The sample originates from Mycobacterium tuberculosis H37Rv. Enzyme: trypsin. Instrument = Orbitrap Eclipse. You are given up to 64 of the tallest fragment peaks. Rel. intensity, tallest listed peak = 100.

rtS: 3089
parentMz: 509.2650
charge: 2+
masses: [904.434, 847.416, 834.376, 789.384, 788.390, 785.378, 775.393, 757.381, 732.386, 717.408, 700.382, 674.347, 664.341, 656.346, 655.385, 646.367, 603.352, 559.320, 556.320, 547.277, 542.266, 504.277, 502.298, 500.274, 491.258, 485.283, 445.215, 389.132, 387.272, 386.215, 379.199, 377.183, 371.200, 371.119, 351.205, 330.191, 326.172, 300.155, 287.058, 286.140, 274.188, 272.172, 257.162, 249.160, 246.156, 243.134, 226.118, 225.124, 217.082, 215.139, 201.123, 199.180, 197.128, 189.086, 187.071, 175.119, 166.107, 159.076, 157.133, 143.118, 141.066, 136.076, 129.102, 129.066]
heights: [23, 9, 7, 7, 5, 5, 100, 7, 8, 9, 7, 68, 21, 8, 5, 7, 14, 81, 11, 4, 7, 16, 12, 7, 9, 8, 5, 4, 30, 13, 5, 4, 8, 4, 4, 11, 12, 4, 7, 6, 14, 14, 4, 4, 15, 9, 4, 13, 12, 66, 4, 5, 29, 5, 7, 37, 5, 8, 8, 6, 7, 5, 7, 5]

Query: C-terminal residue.
R (arginine).

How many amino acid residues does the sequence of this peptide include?
Its length is 9 residues.

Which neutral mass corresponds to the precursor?
Using (m/z − 1.00728) × 2, the mass is 1016.515 Da.

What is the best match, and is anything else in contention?
ELTDGDIVR (very strong)

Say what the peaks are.
775.393 (y7) | 559.320 (y5) | 674.347 (y6) | 215.139 (a2) | 175.119 (y1) | 387.272 (y3) | 274.188 (y2) | 225.124 (b2-H2O) | 502.298 (y4) | 217.082 (internal TD) | 326.172 (b3-H2O) | 243.134 (b2) | 757.381 (y7-H2O) | 286.140 (internal GDI) | 189.086 (internal TD-CO) | 379.199 (y7-H2O(2+)) | 389.132 (internal TDGD) | 257.162 (y2-NH3)

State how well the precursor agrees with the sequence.
m/z calculated: 509.2642. Resulting error: +1.6 ppm.

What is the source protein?
Probable biotin sulfoxide reductase BisC (BDS reductase) (BSO reductase) (bisC, O06817), residues 666 to 674.

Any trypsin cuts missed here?
No, none.

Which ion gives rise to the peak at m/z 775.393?
The ion y7 accounts for m/z 775.393: the last 7 residues (TDGDIVR), charge 1+.